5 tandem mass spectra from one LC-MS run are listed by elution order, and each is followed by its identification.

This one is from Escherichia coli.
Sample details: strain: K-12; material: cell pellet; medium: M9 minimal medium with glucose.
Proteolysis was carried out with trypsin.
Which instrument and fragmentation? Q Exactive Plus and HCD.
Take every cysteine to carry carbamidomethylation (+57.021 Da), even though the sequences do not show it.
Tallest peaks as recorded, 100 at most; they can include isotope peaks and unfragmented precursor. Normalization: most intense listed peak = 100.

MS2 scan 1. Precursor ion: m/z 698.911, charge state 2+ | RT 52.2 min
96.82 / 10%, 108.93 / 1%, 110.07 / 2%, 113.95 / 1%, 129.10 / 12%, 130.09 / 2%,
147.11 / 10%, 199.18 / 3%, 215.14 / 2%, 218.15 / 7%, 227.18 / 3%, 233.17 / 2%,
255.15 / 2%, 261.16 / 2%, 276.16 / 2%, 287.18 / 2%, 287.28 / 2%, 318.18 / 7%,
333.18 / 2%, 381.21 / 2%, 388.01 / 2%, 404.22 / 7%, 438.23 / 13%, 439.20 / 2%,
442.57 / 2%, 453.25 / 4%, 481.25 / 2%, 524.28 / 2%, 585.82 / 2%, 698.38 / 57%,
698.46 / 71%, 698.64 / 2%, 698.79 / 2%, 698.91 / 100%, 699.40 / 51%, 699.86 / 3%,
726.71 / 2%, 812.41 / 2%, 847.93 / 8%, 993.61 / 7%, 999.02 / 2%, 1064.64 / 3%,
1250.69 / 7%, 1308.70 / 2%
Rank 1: ILLTRPAVEAGEK
Estimated probability: 90%
Formula: C62H109N17O19
Theoretical neutral mass: 1395.8086 Da
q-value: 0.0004
Source protein: PhoH-like protein (ybeZ, P0A9K5)
Order taken from the database: L3-E9
What each peak is: 129.10 [y1-H2O], 130.09 [y1-NH3], 147.11 [y1], 199.18 [a2], 227.18 [b2], 276.16 [y2], 333.18 [y3], 404.22 [y4], 585.82 [y11²⁺], 698.91 [parent²⁺], 993.61 [b9], 1064.64 [b10], 1250.69 [b12]

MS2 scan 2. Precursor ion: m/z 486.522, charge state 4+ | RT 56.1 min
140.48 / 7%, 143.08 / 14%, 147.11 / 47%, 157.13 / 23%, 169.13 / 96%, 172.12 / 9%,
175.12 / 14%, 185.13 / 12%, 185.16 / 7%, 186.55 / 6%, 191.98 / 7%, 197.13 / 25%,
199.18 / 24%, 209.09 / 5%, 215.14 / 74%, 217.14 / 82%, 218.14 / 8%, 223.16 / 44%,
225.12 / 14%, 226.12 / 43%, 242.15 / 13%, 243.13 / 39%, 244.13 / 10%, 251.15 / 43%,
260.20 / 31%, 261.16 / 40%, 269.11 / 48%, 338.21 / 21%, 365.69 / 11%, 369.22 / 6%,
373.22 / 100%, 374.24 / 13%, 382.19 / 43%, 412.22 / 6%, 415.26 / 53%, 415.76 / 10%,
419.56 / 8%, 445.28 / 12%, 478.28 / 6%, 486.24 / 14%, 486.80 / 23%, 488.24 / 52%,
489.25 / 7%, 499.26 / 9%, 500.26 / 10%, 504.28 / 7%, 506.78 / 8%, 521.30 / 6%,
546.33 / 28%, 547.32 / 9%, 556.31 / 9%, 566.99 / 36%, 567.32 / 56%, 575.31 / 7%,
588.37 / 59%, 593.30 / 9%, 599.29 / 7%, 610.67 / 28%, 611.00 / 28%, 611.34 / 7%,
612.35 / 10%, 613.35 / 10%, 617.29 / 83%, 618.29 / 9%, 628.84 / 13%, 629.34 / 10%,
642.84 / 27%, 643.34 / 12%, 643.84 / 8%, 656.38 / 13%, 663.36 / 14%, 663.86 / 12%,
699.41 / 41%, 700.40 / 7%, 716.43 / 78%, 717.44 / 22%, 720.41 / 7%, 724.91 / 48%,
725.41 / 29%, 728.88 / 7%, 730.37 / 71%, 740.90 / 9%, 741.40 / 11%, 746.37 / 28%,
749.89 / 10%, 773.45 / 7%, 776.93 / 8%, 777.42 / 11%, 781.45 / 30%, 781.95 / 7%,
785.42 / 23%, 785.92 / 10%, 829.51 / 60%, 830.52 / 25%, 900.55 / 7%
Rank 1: LMHIHENRPGVLTALNK
Estimated probability: 99%
Formula: C85H143N27O23S
Theoretical neutral mass: 1942.0571 Da
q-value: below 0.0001
Source protein: D-3-phosphoglycerate dehydrogenase (serA, P0A9T2)
Order taken from the database: E6-G10
What each peak is: 147.11 [y1], 217.14 [a2], 218.14 [a2 13C], 244.13 [y2-NH3], 261.16 [y2], 374.24 [y3], 382.19 [b3], 445.28 [y4], 521.30 [y14³⁺], 546.33 [y5], 566.99 [y15³⁺], 567.32 [y15³⁺ 13C], 593.30 [b10²⁺], 610.67 [y16³⁺], 611.00 [y16³⁺ 13C], 611.34 [y16³⁺ 13C2], 642.84 [b11²⁺], 643.34 [b11²⁺ 13C], 643.84 [b11²⁺ 13C2], 656.38 [y12²⁺], 724.91 [y13²⁺], 725.41 [y13²⁺ 13C], 740.90 [b13-H2O²⁺], 741.40 [b13-NH3²⁺], 781.45 [y14²⁺], 781.95 [y14²⁺ 13C], 785.42 [b14²⁺], 785.92 [b14²⁺ 13C]

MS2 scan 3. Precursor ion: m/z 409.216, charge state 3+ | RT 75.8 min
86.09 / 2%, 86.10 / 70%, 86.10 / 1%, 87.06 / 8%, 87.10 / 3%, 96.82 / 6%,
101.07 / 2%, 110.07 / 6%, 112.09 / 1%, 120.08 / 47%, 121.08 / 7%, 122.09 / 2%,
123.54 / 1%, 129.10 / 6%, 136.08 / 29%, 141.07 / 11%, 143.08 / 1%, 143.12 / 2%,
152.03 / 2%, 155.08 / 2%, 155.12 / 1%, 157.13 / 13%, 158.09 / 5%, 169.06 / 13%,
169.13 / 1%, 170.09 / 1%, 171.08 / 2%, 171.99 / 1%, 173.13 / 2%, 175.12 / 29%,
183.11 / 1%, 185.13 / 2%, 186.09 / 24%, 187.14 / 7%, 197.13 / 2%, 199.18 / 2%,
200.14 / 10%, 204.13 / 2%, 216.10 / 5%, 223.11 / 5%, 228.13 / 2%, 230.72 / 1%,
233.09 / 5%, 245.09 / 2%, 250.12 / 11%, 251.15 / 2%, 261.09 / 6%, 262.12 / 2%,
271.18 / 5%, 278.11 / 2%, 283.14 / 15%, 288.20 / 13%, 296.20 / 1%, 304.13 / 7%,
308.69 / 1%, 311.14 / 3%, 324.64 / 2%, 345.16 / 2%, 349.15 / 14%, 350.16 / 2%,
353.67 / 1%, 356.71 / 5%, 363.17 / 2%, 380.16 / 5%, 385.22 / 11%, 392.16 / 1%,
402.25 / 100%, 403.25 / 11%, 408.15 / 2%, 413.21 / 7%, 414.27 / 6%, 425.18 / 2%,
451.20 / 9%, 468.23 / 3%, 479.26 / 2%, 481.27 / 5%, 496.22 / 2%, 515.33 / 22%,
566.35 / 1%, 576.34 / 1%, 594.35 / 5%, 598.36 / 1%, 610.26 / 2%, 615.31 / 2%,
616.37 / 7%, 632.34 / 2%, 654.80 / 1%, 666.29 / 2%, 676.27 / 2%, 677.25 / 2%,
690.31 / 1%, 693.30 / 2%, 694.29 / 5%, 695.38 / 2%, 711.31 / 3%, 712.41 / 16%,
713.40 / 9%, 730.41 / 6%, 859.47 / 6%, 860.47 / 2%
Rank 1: ANYFNTLNLR
Estimated probability: 99%
Formula: C55H84N16O16
Theoretical neutral mass: 1224.6251 Da
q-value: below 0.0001
Source protein: Ketol-acid reductoisomerase (NADP(+)) (ilvC, P58256)
Order taken from the database: A1-N2
What each peak is: 86.10 [imm. L/I], 87.06 [imm. N], 87.10 [imm. L/I 13C], 112.09 [imm. R-NH3], 120.08 [imm. F], 121.08 [imm. F 13C], 122.09 [imm. F 13C2], 136.08 [imm. Y], 158.09 [a2], 169.06 [b2-NH3], 175.12 [y1], 186.09 [b2], 200.14 [internal LN-CO], 216.10 [internal NT], 228.13 [internal LN], 250.12 [internal NY-CO], 262.12 [internal FN], 271.18 [y2-NH3], 278.11 [internal NY], 283.14 [internal YF-CO], 288.20 [y2], 308.69 [y5²⁺], 311.14 [internal YF], 345.16 [internal FNT-H2O], 349.15 [b3], 350.16 [b3 13C], 356.71 [y6-H2O²⁺], 363.17 [internal FNT], 385.22 [y3-NH3], 402.25 [y3], 403.25 [y3 13C], 468.23 [a4], 496.22 [b4], 515.33 [y4], 598.36 [y5-H2O], 610.26 [b5], 616.37 [y5], 693.30 [b6-H2O], 694.29 [b6-NH3], 711.31 [b6], 712.41 [y6-H2O], 713.40 [y6-NH3], 730.41 [y6], 859.47 [y7-H2O], 860.47 [y7-H2O 13C]

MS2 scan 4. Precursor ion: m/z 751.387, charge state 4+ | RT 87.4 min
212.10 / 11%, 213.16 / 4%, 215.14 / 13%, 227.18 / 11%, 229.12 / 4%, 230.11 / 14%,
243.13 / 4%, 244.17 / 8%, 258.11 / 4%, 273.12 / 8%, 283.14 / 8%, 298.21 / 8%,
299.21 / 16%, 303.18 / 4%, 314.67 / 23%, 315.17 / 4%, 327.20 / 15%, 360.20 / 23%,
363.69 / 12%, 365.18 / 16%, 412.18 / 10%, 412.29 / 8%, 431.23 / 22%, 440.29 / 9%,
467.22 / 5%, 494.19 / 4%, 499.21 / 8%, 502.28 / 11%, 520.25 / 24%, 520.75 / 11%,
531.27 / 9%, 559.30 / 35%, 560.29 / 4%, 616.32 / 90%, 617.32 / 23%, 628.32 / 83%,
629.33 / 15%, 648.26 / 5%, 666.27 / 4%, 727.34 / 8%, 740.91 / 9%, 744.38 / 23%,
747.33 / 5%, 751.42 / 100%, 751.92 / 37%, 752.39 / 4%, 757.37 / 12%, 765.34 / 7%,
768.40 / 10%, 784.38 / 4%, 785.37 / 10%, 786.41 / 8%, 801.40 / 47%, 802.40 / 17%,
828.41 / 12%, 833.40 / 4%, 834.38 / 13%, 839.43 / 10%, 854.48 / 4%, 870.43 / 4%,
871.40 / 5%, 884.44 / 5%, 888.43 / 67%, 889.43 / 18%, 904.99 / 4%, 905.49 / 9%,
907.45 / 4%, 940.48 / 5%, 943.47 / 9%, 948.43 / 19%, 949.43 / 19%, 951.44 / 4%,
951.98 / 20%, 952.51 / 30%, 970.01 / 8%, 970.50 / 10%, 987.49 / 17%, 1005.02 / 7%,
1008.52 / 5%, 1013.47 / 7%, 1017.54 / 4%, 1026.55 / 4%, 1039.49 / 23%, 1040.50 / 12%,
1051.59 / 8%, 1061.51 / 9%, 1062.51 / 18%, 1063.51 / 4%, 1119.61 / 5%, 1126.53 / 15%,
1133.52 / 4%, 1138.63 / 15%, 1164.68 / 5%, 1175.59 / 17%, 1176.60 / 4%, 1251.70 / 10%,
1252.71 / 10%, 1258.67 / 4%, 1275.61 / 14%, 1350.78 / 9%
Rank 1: TAGYSDAVSVLAQDRPSLAIVSGQGGAAGQR
Estimated probability: 99%
Formula: C126H208N40O45
Theoretical neutral mass: 3001.5217 Da
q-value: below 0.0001
Source protein: Multifunctional conjugation protein TraI (traI, P14565)
Order taken from the database: T1-G3, Y4-A7, S9-V10, A12-A19, Q30-R31
What each peak is: 212.10 [b3-H2O], 213.16 [internal VL], 230.11 [b3], 273.12 [internal SGQ], 298.21 [internal LAI], 303.18 [y2], 360.20 [y3], 431.23 [y4], 502.28 [y5], 559.30 [y6], 616.32 [y7], 617.32 [y7 13C], 648.26 [b7-H2O], 666.27 [b7], 727.34 [y8-NH3], 744.38 [y8], 747.33 [b8-H2O], 765.34 [b8], 784.38 [y9-NH3], 801.40 [y9], 802.40 [y9 13C], 870.43 [y10-H2O], 871.40 [y10-NH3], 888.43 [y10], 889.43 [y10 13C], 907.45 [b18-H2O²⁺], 943.47 [b19-NH3²⁺], 951.44 [b10], 951.98 [b19²⁺], 970.01 [y20²⁺], 987.49 [y11], 1008.52 [b20²⁺], 1017.54 [y21-H2O²⁺], 1026.55 [y21²⁺], 1119.61 [y23²⁺]

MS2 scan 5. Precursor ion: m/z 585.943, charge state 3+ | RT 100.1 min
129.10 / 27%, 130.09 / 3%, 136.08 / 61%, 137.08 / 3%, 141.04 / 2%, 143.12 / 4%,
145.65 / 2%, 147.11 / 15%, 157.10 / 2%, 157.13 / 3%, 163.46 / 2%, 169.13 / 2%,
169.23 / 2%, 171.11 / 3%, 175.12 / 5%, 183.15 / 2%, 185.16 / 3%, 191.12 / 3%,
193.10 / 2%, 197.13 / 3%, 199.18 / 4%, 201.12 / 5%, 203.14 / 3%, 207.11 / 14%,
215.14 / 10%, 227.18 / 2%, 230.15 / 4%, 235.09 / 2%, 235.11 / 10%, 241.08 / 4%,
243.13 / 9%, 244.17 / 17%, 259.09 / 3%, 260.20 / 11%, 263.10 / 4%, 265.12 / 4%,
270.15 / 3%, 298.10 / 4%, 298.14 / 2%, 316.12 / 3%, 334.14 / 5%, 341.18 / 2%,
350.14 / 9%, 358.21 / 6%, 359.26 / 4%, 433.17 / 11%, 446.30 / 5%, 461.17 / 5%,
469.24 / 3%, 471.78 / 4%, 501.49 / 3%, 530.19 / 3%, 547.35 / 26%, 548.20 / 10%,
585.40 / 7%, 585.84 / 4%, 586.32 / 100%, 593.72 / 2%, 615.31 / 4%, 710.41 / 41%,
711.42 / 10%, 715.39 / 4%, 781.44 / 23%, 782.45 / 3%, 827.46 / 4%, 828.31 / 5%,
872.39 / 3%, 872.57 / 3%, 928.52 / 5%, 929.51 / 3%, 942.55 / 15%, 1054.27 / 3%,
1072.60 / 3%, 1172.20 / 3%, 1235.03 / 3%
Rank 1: EEGYSFDFAYTSVLK
Estimated probability: 99%
Formula: C82H114N16O27
Theoretical neutral mass: 1754.8039 Da
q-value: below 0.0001
Source protein: 2,3-bisphosphoglycerate-dependent phosphoglycerate mutase (gpmA, P62709)
Order taken from the database: Y4-D7
What each peak is: 129.10 [y1-H2O], 130.09 [y1-NH3], 136.08 [imm. Y], 137.08 [imm. Y 13C], 147.11 [y1], 207.11 [internal SF-CO], 215.14 [y4-NH3²⁺], 235.11 [internal SF], 241.08 [b2-H2O], 259.09 [b2], 260.20 [y2], 263.10 [internal FD], 265.12 [internal YT], 298.10 [b3-H2O], 316.12 [b3], 334.14 [internal DFA], 350.14 [internal EGY], 359.26 [y3], 446.30 [y4], 461.17 [b4-H2O], 547.35 [y5], 548.20 [b5-H2O], 710.41 [y6], 711.42 [y6 13C], 781.44 [y7], 782.45 [y7 13C], 828.31 [b7], 928.52 [y8]